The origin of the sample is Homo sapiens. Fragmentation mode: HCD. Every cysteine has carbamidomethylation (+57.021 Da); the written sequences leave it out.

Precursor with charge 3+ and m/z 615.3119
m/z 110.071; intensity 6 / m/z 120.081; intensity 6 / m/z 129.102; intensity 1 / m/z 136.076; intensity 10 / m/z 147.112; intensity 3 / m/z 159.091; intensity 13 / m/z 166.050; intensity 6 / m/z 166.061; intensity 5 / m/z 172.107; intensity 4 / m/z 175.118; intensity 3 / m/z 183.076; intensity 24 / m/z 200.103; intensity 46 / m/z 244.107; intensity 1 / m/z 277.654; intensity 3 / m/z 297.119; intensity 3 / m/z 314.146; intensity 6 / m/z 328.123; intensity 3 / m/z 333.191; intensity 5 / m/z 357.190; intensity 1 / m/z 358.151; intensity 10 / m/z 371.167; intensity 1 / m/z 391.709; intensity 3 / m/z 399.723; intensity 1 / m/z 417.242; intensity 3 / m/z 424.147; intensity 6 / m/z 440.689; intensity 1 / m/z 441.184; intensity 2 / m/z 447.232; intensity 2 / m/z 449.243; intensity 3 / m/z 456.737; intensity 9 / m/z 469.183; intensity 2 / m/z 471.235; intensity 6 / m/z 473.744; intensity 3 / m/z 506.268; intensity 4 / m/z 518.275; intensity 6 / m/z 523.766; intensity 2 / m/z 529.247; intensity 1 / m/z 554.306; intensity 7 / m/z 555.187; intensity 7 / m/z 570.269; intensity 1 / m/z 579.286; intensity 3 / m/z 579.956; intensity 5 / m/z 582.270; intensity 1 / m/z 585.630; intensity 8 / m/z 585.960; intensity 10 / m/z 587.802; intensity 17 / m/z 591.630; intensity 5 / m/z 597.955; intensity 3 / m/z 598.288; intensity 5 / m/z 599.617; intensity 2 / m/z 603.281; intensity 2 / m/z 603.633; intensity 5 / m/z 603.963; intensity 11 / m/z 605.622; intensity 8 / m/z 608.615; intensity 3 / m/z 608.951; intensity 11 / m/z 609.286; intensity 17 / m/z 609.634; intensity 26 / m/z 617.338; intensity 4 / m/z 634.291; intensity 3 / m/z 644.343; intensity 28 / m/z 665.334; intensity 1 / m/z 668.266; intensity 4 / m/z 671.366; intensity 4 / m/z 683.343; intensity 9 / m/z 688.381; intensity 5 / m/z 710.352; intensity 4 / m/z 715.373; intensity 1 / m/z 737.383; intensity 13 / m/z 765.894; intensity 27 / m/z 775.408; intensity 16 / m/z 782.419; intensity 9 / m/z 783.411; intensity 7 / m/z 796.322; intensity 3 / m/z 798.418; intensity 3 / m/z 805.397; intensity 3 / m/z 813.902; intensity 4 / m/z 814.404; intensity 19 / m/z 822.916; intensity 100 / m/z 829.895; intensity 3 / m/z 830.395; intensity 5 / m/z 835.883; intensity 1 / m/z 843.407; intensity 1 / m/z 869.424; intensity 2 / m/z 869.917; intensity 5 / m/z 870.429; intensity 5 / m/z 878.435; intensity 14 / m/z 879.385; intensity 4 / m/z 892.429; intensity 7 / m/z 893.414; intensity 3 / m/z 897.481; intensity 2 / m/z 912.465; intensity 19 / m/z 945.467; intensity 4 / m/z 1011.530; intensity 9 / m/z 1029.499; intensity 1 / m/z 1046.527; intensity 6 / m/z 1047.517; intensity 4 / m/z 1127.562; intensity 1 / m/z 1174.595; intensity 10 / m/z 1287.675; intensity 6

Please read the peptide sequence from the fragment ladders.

The 3+ precursor at m/z 615.3119 corresponds to a neutral mass of 1842.914 Da.

The y series goes from the C-terminus, and its starting value is water plus a proton (19.018):
y1 147.112: +128.094 = K
y2 333.191: +186.079 = W
y3 447.232: +114.041 = N
y4 518.275: +71.043 = A
y5 617.338: +99.063 = V
y6 688.381: +71.043 = A
y7 775.408: +87.027 = S
y8 912.465: +137.057 = H
y9 1011.530: +99.065 = V
y10 1174.595: +163.065 = Y
y11 1287.675: +113.080 = L/I
What remains between the final y ion and the whole peptide (MH+)? 556.25 = a gap that this step does not resolve

Reading the b ions from the N-terminus, with a proton (1.007) as the start:
b2 200.103: +199.096 = a gap consistent with A + Q
b3 314.146: +114.043 = N
b4 371.167: +57.021 = G

b 371.167 plus y 1287.675 differs from the neutral mass plus two protons by 186.09 = W

Result: <199.096>NGWLYVHSAVANWK, incomplete where a mass is shown. Any L could be I.

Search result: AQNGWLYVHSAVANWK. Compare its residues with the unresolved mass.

Gap 199.096 -> AQ (199.096)
The peptide's calculated mass is 1842.917 Da.

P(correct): 99%
Interpreted peaks:
ion	m/z
Imm-H	110.071
y1-H2O	129.102
Imm-Y	136.076
y1	147.112
Imm-W	159.091
a2	172.107
b2-NH3	183.076
b2	200.103
int. GW	244.107
b3-NH3	297.119
b3	314.146
y2	333.191
int. GWL	357.190
int. NGW	358.151
b4	371.167
y3	447.232
y8++	456.737
int. NGWL	471.235
y9++	506.268
y4	518.275
b10-NH3++	570.269
y10-NH3++	579.286
y10++	587.802
y15+++	591.630
prec-NH3+++	609.634
y5	617.338
y11++	644.343
y6	688.381
y12++	737.383
y13++	765.894
y7	775.408
y14-NH3++	814.404
y14++	822.916
y15-NH3++	878.435
y8	912.465
y9	1011.530
y10	1174.595
y11	1287.675